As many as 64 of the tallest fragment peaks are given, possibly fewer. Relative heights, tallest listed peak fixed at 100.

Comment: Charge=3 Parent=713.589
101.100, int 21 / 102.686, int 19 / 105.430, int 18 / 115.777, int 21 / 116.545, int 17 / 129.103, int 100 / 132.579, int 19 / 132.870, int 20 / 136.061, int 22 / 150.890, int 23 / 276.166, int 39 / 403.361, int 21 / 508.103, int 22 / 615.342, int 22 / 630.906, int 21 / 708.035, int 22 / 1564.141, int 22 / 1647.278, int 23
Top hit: unassigned

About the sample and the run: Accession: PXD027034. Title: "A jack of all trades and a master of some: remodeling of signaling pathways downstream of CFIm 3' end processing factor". Organism(s): Homo sapiens. Sample conditions: material: cultured cells (cell line). The instrument in this experiment was Q Exactive HF.